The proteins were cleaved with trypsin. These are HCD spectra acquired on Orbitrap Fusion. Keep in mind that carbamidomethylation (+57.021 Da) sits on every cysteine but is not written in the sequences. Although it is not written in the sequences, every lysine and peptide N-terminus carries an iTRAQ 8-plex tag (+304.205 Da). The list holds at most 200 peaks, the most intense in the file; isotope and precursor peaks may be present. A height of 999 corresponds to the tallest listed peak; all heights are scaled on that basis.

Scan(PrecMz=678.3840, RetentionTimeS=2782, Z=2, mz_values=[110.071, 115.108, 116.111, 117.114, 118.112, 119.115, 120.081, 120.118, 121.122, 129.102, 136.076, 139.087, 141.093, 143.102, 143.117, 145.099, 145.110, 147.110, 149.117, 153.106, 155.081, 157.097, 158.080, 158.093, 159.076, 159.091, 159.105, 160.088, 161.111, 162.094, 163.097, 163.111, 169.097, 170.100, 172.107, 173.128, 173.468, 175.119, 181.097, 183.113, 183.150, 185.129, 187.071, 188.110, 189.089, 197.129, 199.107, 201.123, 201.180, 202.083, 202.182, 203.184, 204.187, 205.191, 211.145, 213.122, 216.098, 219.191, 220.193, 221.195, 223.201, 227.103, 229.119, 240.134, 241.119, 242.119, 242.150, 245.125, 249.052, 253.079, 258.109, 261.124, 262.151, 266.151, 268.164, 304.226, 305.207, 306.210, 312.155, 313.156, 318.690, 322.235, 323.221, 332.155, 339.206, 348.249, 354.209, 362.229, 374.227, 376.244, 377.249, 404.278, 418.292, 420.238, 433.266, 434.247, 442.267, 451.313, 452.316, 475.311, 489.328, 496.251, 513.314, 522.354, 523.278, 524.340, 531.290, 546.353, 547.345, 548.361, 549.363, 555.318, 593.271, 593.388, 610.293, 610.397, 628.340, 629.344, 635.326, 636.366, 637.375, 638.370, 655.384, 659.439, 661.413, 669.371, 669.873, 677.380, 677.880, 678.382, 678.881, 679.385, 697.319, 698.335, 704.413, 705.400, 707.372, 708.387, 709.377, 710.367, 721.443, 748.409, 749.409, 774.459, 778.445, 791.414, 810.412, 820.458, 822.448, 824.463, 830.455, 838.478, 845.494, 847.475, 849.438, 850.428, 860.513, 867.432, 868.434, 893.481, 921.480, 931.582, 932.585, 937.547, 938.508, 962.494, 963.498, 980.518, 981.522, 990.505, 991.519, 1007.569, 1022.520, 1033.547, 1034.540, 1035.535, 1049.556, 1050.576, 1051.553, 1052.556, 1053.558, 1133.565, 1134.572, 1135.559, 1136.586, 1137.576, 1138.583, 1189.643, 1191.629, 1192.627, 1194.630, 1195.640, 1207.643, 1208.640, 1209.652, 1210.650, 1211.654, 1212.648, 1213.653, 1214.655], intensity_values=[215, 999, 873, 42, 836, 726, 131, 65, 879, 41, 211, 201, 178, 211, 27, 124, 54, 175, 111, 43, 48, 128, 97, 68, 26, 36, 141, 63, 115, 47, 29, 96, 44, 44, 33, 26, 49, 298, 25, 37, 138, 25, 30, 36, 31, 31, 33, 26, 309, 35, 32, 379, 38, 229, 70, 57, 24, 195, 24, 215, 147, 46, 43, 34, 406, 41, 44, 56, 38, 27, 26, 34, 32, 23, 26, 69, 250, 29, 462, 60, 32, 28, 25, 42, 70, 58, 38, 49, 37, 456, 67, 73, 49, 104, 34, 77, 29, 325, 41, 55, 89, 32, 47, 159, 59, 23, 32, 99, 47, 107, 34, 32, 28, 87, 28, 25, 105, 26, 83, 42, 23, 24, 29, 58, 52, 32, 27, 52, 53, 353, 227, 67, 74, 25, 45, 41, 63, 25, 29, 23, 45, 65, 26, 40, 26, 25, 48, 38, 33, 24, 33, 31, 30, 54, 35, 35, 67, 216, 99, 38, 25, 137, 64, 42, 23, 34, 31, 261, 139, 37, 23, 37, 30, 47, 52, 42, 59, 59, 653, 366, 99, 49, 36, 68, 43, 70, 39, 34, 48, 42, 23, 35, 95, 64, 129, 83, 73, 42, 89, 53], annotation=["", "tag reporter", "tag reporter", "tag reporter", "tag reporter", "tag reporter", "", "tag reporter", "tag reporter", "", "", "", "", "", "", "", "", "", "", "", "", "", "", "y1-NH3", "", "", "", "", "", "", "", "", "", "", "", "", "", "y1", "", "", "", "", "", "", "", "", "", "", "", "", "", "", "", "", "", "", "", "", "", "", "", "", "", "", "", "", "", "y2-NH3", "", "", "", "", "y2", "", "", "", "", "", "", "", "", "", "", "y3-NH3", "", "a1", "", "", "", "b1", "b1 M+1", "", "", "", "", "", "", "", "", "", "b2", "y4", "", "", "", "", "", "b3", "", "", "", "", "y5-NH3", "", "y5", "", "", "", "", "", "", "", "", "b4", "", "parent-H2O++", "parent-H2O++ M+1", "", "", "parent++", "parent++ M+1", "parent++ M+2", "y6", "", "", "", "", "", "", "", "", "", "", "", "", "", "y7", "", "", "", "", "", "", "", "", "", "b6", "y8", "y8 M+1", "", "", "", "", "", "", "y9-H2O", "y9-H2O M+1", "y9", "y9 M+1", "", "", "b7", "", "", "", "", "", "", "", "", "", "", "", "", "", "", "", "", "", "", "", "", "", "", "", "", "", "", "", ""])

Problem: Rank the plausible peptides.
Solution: ALGLSNFSSR
Conf.: firm

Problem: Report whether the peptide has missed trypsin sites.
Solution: None were missed.

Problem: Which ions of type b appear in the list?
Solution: b1, b2, b3, b4, b6 and b7.

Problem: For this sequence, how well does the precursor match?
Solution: The m/z calculates to 678.3829, so the error is +1.7 ppm.